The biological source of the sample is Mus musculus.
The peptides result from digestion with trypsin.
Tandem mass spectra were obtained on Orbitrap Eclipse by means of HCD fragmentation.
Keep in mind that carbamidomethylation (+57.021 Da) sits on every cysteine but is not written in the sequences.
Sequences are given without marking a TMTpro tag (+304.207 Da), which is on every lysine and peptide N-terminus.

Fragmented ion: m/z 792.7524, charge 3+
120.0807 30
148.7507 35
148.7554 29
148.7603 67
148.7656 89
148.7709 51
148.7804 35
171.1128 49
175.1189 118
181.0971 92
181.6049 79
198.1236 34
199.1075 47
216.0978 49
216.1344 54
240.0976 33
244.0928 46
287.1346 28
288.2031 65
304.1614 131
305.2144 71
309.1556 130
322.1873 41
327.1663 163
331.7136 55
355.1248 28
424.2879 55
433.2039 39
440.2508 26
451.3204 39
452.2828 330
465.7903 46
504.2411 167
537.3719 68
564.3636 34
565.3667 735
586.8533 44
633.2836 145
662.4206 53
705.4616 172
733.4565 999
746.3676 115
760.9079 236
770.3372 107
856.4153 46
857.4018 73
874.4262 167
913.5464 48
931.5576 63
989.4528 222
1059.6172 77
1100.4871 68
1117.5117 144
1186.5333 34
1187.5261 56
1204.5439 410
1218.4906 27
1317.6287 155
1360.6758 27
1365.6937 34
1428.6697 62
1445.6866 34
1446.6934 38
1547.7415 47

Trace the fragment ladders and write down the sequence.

Taking the precursor at m/z 792.7524 with its charge of 3+, we get a neutral mass of 2375.235 Da.

For the y series, read from the C-terminus and start from water plus a proton (19.018):
y1 175.1189: +156.1011 = R
y2 304.1614: +129.0425 = E
y3 433.2039: +129.0425 = E
y4 504.2411: +71.0372 = A
y5 633.2836: +129.0425 = E
y6 746.3676: +113.0840 = L/I
y7 874.4262: +128.0586 = Q
y8 989.4528: +115.0266 = D
y9 1117.5117: +128.0589 = Q
y10 1204.5439: +87.0322 = S
y11 1317.6287: +113.0848 = L/I
y12 1445.6866: +128.0579 = Q
What remains between the final y ion and the whole peptide (MH+)? 930.56 = a gap, not read here

b ladder as read from the N-terminus, with a proton (1.007) as the base:
b1 452.2828: +451.2755 = F with the terminal +304.21
b2 565.3667: +113.0839 = L/I
b3 662.4206: +97.0539 = P
b4 733.4565: +71.0359 = A
b6 931.5576: +198.1011 = maybe P + T; order not shown
b7 1059.6172: +128.0596 = Q

What the steps support is FLPA[198.1011 Da]QLSQDQLEAEER; they leave the rest open. L is written for L/I.

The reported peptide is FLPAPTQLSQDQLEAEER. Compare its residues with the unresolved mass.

Gap 198.1011 -> PT (198.100)
Whole peptide: calculated 2375.229 Da, measured 2375.235.

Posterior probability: 0.99
Fragment annotation:
ion	m/z
imm. F	120.0807
PT-CO internal	171.1128
y1+	175.1189
PT-H2O internal	181.0971
PT internal	199.1075
SQ internal	216.0978
QD internal	244.0928
y2-NH3+	287.1346
y2+	304.1614
cleaved tag	305.2144
PTQ-H2O internal	309.1556
PTQ internal	327.1663
a1+	424.2879
y3+	433.2039
PTQL internal	440.2508
b1+	452.2828
y4+	504.2411
a2+	537.3719
b2+	565.3667
y5+	633.2836
b3+	662.4206
a4+	705.4616
b4+	733.4565
y6+	746.3676
y7-H2O+	856.4153
y7-NH3+	857.4018
y7+	874.4262
b6-H2O+	913.5464
b6+	931.5576
y8+	989.4528
b7+	1059.6172
y9-NH3+	1100.4871
y9+	1117.5117
y10-H2O+	1186.5333
y10-NH3+	1187.5261
y10+	1204.5439
y11+	1317.6287
y12-NH3+	1428.6697
y12+	1445.6866
y12+ iso1	1446.6934